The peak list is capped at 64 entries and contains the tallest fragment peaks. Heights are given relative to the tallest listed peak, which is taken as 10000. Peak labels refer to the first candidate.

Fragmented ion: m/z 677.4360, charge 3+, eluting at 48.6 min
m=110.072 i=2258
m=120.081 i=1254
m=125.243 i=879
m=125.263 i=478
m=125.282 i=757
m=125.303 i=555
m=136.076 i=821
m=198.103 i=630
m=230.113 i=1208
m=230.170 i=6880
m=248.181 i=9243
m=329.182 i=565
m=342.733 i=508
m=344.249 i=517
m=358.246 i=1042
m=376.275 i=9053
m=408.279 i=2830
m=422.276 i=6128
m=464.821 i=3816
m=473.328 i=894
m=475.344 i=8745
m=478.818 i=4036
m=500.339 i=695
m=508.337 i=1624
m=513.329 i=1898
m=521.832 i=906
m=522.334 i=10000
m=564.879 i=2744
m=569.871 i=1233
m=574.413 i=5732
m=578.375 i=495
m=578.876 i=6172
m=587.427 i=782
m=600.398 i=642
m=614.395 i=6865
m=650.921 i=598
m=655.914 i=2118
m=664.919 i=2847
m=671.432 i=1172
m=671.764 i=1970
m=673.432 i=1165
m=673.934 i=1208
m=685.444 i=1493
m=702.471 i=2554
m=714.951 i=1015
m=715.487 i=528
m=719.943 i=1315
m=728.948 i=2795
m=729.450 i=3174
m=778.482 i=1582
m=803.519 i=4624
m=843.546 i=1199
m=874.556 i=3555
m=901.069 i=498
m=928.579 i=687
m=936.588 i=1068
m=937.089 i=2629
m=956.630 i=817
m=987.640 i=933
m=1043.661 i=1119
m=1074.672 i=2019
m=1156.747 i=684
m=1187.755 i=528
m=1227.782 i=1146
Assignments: 376.275 y1; 475.344 y2; 574.413 y3; 702.471 y4; 803.519 y5; 874.556 y6; 987.640 y7; 1074.672 y8; 1187.755 y9; 587.427 b1; 715.487 b2; 358.246 b2++; 843.546 b3; 422.276 b3++; 956.630 b4; 478.818 b4++; 1043.661 b5; 522.334 b5++; 1156.747 b6; 578.876 b6++; 1227.782 b7; 614.395 b7++; 664.919 b8++; 728.948 b9++; 778.482 b10++; 685.444 y4-NH3; 513.329 b5-H2O++; 569.871 b6-H2O++; 655.914 b8-H2O++; 719.943 b9-H2O++; 671.432 prec-H2O+++; 671.764 prec-NH3+++; 230.113 internal TQ; 329.182 internal QIS; 230.170 intact tag; 729.450 b9++ M+1
Sequence: [TMT6plex]-K[TMT6plex]QQISLATQVVK[TMT6plex]
How sure: confident
Next best: nothing close
Modified residues: a TMT 6/10/11-plex tag on the N-terminus, a TMT 6/10/11-plex tag on K1 and a TMT 6/10/11-plex tag on K12
Chemical formula: C83[13C]12H167N20[15N]3O24
Calculated monoisotopic mass: 2029.2868 Da
Observed mass: 2029.286 Da

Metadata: In terms of species, the sample is from Gadus morhua. Experimental condition: material: liver. Proteins were subjected to digestion with trypsin. Fragment spectra were generated by HCD and measured on Q Exactive.